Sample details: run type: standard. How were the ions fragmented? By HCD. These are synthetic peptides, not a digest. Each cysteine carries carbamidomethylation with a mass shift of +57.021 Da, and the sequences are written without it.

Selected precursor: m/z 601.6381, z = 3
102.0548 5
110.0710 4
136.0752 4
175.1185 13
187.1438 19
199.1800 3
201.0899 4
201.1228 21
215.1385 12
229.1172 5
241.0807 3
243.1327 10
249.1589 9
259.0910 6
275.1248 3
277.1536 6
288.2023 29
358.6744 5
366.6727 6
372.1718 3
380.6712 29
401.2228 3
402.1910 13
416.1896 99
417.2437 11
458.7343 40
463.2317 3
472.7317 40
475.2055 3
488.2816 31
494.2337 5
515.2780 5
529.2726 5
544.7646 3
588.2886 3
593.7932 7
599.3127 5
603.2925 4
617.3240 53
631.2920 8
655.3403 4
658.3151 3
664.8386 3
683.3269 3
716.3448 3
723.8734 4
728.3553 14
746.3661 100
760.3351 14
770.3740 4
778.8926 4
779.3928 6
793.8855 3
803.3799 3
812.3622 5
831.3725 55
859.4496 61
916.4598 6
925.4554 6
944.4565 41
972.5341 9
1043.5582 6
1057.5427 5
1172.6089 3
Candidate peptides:
1. DLQHHEAIIEEAEIR (very strong, 99%)
Modified residues: none
Formula: C77H123N23O27
Theoretical neutral mass: 1801.8959 Da
Explained intensity: 82%
Peak assignments: {"746.3661": "y6", "416.1896": "b7²⁺", "859.4496": "y7", "831.3725": "b7", "617.3240": "y5", "944.4565": "b8", "472.7317": "b8²⁺", "488.2816": "y4", "380.6712": "b6²⁺", "288.2023": "y2", "201.1228": "a2", "760.3351": "b6", "728.3553": "y6-H2O", "175.1185": "y1", "215.1385": "internal-IE-CO", "417.2437": "y3", "243.1327": "internal-IE", "972.5341": "y8", "631.2920": "b5", "593.7932": "b10²⁺", "916.4598": "a8", "779.3928": "y13-H2O²⁺ iso1", "259.0910": "internal-EE", "529.2726": "b9²⁺", "1057.5427": "b9", "599.3127": "y5-H2O", "229.1172": "b2", "494.2337": "b4", "102.0548": "immonium E", "655.3403": "y11²⁺", "723.8734": "y12²⁺", "110.0710": "immonium H", "778.8926": "y13-H2O²⁺", "803.3799": "a7", "1172.6089": "y10", "475.2055": "internal-HHEA", "275.1248": "internal-HH", "658.3151": "b11²⁺", "241.0807": "internal-EE-H2O"}